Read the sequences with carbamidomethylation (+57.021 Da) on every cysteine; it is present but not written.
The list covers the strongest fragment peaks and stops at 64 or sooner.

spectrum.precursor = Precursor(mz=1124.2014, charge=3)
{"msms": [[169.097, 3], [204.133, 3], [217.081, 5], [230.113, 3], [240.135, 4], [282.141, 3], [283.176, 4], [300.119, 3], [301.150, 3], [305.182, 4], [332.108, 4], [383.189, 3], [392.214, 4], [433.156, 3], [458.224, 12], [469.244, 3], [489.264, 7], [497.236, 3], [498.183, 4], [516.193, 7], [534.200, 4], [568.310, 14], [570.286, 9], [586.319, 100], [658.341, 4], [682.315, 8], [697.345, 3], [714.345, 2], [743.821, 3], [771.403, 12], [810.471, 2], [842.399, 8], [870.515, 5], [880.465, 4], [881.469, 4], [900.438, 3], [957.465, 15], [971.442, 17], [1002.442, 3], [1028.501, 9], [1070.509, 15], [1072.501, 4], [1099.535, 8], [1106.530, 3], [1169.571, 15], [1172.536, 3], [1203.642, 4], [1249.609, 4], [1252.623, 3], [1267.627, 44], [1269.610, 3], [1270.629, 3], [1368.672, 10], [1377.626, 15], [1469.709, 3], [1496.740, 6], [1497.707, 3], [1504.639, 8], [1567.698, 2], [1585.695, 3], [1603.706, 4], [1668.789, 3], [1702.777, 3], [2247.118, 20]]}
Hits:
* SEDTTPGKDATSGQEVVTAGATPAAAGEGQPPSTGK (0.99)
Elemental formula: C138H224N40O58
Theoretical neutral mass: 3369.5808 Da
Observed mass: 3369.582 Da
Explained peaks: 204.133 y2 | 305.182 y3 | 392.214 y4 | 489.264 y5 | 586.319 y6 | 771.403 y8 | 900.438 y9 | 957.465 y10 | 1028.501 y11 | 1099.535 y12 | 1267.627 y14 | 1368.672 y15 | 1496.740 y17 | 1469.709 y32²⁺ | 217.081 b2 | 332.108 b3 | 433.156 b4 | 534.200 b5 | 1002.442 b10 | 1504.639 b15 | 1603.706 b16 | 1702.777 b17 | 568.310 y6-H2O | 697.345 y7-NH3 | 1249.609 y14-H2O | 1269.610 y28-NH3²⁺ | 516.193 b5-H2O | 743.821 b15-H2O²⁺ | 1585.695 b16-H2O | 169.097 internal PA | 230.113 internal TAG | 240.135 internal PAA | 283.176 internal PGK | 301.150 internal GKD | 383.189 internal PPST | 497.236 internal PAAAGE | 570.286 internal PGKDAT

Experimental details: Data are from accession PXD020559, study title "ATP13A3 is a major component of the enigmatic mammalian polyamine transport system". Species of origin: Cricetulus griseus. The study asks why mutant Chinese hamster ovary cells (CHO-MG) take up less polyamine and resist the polyamine synthesis inhibitor MGBG. Label-free membrane proteomics compared four biological replicates each of wild-type CHO and CHO-MG cells, alongside genome sequencing and knockdown or complementation of ATP13A3. The proteins underwent trypsin digestion. Acquisition instrument: Q Exactive HF. The software merged each recognised isotope cluster into one peak at charge 1.